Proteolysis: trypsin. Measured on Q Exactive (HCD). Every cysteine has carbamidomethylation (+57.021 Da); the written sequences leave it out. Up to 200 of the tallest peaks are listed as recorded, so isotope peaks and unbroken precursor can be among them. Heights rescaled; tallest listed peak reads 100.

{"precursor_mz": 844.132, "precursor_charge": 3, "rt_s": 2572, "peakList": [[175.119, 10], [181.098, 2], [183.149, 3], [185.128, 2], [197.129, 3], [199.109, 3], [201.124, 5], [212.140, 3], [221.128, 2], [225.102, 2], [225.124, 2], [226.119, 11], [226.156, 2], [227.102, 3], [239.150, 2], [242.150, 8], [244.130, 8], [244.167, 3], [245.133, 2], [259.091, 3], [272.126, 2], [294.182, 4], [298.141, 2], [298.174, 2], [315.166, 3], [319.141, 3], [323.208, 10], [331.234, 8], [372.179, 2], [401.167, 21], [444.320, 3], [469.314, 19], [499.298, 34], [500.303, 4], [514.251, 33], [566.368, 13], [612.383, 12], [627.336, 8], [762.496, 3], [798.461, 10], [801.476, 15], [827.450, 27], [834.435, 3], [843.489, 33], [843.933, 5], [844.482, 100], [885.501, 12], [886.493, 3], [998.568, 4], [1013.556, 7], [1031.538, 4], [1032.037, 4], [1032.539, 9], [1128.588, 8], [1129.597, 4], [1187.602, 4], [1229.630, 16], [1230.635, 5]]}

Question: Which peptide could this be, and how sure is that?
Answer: IQKVPPVPEAELTDQSWLPAGVR, 99%

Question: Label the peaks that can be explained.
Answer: 175.12 -> y1, 197.13 -> int. VP, 199.11 -> int. PE-CO, 225.12 -> b2-NH3, 226.12 -> int. PAG, 226.16 -> b4-H2O^2, 227.10 -> int. PE, 242.15 -> b2, 294.18 -> int. VPP, 298.14 -> int. PEA, 323.21 -> b6-H2O^2, 469.31 -> b4, 499.30 -> y5, 500.30 -> y5 isotope, 566.37 -> b5, 612.38 -> y6, 762.50 -> b7, 798.46 -> y7, 885.50 -> y8, 1013.56 -> y9, 1031.54 -> y19^2, 1032.04 -> y19^2 isotope, 1128.59 -> y10, 1129.60 -> y10 isotope, 1229.63 -> y11, 1230.64 -> y11 isotope

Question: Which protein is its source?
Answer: Nucleolar protein 6 (Nol6, Q8R5K4), residues 125 to 147.